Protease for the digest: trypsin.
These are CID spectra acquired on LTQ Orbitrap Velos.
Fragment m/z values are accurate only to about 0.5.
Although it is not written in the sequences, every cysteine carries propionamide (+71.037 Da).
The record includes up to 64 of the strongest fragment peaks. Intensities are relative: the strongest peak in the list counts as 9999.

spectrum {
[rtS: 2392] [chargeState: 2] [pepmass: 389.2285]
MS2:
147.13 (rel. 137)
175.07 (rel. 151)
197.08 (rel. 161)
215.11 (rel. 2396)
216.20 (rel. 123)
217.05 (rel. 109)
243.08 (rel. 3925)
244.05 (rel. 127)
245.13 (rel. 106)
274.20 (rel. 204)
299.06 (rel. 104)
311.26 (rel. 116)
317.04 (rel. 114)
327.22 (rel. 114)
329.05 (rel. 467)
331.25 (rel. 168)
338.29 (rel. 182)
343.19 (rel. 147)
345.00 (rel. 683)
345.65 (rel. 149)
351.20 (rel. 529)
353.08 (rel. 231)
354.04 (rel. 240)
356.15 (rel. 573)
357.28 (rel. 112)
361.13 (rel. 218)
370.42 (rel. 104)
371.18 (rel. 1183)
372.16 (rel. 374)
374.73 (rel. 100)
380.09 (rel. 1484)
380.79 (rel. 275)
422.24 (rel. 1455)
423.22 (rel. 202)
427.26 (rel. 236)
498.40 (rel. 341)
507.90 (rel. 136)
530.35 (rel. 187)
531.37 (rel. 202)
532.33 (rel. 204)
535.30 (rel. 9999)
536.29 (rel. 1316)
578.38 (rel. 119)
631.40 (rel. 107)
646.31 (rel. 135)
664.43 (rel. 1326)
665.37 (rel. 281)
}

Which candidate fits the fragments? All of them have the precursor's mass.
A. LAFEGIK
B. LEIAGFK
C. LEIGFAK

B fits best. Looking at matched b and y ions, we get 4 for A, 9 for B and 7 for C.

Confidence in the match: 0.98
Peak annotations:
215.11: a2
243.08: b2
351.20: y3
356.15: b3
357.28: b3 isotope
380.09: precursor-H2O^2
422.24: y4
423.22: y4 isotope
427.26: b4
535.30: y5
536.29: y5 isotope
664.43: y6
665.37: y6 isotope